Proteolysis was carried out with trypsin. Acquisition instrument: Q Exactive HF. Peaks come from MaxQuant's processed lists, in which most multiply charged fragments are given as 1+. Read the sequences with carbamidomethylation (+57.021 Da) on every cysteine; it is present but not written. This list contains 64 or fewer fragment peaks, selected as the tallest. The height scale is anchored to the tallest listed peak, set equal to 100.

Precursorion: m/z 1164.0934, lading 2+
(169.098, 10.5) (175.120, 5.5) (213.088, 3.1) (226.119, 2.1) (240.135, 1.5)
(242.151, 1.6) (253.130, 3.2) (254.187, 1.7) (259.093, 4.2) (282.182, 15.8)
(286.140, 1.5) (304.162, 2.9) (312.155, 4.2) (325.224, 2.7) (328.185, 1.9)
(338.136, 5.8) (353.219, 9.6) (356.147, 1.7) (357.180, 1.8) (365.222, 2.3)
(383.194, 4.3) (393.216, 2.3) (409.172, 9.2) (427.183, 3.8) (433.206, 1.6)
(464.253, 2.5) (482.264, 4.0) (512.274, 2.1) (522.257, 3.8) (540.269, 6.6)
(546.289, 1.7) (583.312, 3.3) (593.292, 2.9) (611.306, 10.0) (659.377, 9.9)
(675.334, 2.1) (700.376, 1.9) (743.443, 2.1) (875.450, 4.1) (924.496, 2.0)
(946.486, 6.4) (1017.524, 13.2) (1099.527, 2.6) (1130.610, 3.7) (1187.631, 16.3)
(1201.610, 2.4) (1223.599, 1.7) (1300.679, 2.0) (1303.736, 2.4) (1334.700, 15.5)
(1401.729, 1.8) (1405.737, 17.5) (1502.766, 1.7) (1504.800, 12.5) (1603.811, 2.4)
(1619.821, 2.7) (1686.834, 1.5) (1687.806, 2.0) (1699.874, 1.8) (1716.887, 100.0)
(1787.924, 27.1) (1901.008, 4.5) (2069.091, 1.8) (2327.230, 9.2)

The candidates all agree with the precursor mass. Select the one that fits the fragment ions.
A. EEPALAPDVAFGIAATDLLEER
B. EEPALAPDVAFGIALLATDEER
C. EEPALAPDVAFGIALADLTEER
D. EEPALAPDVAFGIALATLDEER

A - EEPALAPDVAFGIAATDLLEER. Ion types: b and y; matched: 23 for A, 20 for B, 20 for C and 20 for D.

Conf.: 99%
What each peak is:
y1 175.12
y2 304.16
y3 433.21
y4 546.29
y5 659.38
y7 875.45
y8 946.49
y9 1017.52
y10 1130.61
y11 1187.63
y12 1334.70
y13 1405.74
y14 1504.80
y15 1619.82
y16 1716.89
y17 1787.92
y18 1901.01
y20 2069.09
b2 259.09
b3 356.15
b4 427.18
b5 540.27
b6 611.31
y16-NH3 1699.87
b3-H2O 338.14
b4-H2O 409.17
b5-H2O 522.26
b6-H2O 593.29
a5 512.27
a6 583.31
int(PA) 169.10
int(PD) 213.09
int(GIA) 242.15
int(PAL) 282.18
int(DVA) 286.14
int(PDV) 312.16
int(PALA) 353.22
int(APDV) 383.19